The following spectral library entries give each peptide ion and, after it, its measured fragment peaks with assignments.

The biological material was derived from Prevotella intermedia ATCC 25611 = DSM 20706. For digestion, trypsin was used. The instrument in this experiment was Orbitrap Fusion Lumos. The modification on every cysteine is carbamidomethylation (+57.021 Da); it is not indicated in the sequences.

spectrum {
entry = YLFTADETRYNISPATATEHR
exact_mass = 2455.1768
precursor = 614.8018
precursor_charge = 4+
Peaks
110.071[207] H immonium, 120.080[393] F immonium, 129.102[462], 130.086[89]
136.075[1000] Y immonium, 141.102[82] int PA-CO, 147.113[160], 169.097[128] int PA
175.119[192] y1, 176.107[79], 186.124[517], 199.108[115]
199.180[331], 214.119[146], 221.128[159], 224.139[85]
227.103[86], 227.175[114], 228.134[80] int NI, 244.129[225] int ATA
245.077[83] int DE, 249.160[706] a2, 277.155[255] b2, 312.178[158] y2
352.235[83], 373.172[196], 441.725[151] y8(2+), 486.292[90]
507.754[215], 508.258[308], 542.269[163] y4, 542.812[112]
596.305[646] b5, 597.292[618], 682.426[149], 686.880[104]
695.348[119], 696.348[120] y6-H2O, 714.355[221] y6, 717.356[143]
771.378[92], 785.390[122] y7, 806.402[83], 808.432[85]
808.915[104] y14(2+), 809.417[218], 850.368[85], 864.434[99] y8-H2O
873.936[86], 882.444[539] y8, 900.554[186], 930.944[125] y16(2+)
951.411[84], 966.466[313] y17(2+), 969.478[165] y9, 1000.502[133]
1014.495[276], 1015.506[276], 1016.989[132] y18(2+), 1050.489[89]
1090.616[128], 1098.492[126], 1102.624[162], 1299.600[105]
}
Posterior probability: 99%

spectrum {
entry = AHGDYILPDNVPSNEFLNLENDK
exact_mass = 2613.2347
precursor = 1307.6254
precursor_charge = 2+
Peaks
110.071[75] H immonium, 129.102[57] y1-H2O, 147.113[55] y1, 166.061[71]
178.246[74], 181.108[74] a2, 192.077[72], 209.103[341] b2
238.118[73], 262.140[55] y2, 266.125[113] b3, 309.157[123]
327.130[59] int PDN, 336.120[107] int GDY, 357.177[62] int NLE, 376.183[150] y3
381.152[301] b4, 398.204[81] int NVPS, 421.210[62], 426.199[102] int PDNV
428.178[125] int PSNE, 473.179[111] int HGDY, 487.216[61] y4-H2O, 487.455[49]
505.226[117] y4, 516.221[173] a5, 526.205[85] b5-H2O, 539.282[66]
544.216[609] b5, 575.248[63] int PSNEF, 586.262[129], 594.269[49]
618.311[123] y5, 622.263[79], 629.305[344] a6, 633.325[49]
639.290[104] b6-H2O, 650.337[58], 657.300[1000] b6, 670.321[59]
699.347[88], 725.369[80], 732.356[250] y6, 742.389[182] a7
752.375[80] b7-H2O, 770.384[729] b7, 785.340[73], 802.372[117]
803.362[60] b15-NH3(2+), 845.439[152] y7, 915.462[72], 992.504[72] y8
1096.500[86] b10, 1113.519[71], 1195.572[204] b11, 1236.289[49]
1402.650[91] y12-NH3, 1419.674[569] y12, 1632.773[97] y14, 1778.839[51]
1827.845[99] y16-NH3, 1844.868[391] y16, 1957.943[74] y17, 1958.979[53]
}
Posterior probability: 99%

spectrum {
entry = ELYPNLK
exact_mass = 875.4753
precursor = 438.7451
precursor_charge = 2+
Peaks
84.044[31] E-H2O immonium, 84.080[31] K-NH3 immonium, 86.096[141] L/I immonium, 102.055[40] a1
110.071[35], 116.070[13], 119.049[10], 120.080[29]
129.066[22], 129.102[70] y1-H2O, 130.086[32] y1-NH3, 136.076[1000] Y immonium
141.066[23], 147.044[15], 147.113[74] y1, 167.081[13]
170.117[13], 175.119[24], 184.108[20] int PN-CO, 197.128[182]
200.139[19] int NL-CO, 212.103[213] int PN, 215.139[259] a2, 225.123[45] b2-H2O
228.134[12] int NL, 229.154[21], 230.129[18], 233.128[25] int YP-CO
236.150[34] y4(2+), 242.186[15] y2-H2O, 243.134[42] b2, 249.160[22]
260.197[106] y2, 261.123[30] int YP, 297.191[12], 317.681[24] y5(2+)
325.187[126] int PNL, 343.198[17], 354.156[21], 357.213[44] y3-NH3
374.240[97] y3, 375.166[46] int YPN, 376.194[33], 430.244[12]
453.282[15] y4-H2O, 454.266[33] y4-NH3, 460.255[27], 471.292[597] y4
488.250[32] int LYPN, 489.278[25], 522.303[12], 602.362[24]
616.345[22], 617.337[17], 619.356[35], 634.355[129] y5
}
Posterior probability: 99%